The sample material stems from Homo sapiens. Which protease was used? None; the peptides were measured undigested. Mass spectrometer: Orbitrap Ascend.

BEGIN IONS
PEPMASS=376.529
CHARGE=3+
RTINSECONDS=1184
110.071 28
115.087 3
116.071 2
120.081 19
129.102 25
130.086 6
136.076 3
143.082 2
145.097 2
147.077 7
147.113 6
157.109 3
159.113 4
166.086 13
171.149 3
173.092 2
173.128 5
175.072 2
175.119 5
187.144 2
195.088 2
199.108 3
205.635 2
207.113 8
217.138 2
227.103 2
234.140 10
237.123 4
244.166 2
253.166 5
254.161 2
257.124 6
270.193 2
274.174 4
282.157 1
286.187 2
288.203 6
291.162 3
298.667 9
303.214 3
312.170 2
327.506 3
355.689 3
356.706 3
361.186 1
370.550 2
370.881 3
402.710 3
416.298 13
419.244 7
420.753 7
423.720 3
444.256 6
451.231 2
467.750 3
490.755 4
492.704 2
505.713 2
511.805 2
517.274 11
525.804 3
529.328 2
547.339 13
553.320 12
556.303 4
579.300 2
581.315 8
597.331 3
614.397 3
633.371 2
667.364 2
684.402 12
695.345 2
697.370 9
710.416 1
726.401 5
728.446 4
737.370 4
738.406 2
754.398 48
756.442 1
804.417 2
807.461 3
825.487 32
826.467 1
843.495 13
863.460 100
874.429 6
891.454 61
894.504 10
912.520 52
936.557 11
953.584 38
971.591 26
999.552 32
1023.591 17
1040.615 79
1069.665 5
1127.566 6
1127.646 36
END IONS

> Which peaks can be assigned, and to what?
166.086 (y1) | 237.123 (y2) | 254.161 (b2) | 205.635 (b3^2+) | 298.667 (b5^2+) | 697.370 (b6) | 754.398 (b7) | 891.454 (b8) | 579.300 (b5-NH3) | 737.370 (b7-NH3) | 726.401 (a7) | 863.460 (a8) | 1127.566 (precursor) | 110.071 (immonium H) | 120.081 (immonium F)

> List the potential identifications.
RPRADTGHAF - almost certain
Probably mixed in: SSIRHMIRK (3+), giving 147.113 (y1) | 175.072 (b2) | 303.214 (y2) | 416.298 (y3) | 444.256 (b4) | 547.339 (y4) | 581.315 (b5) | 684.402 (y5) | 953.584 (y7) | 1040.615 (y8)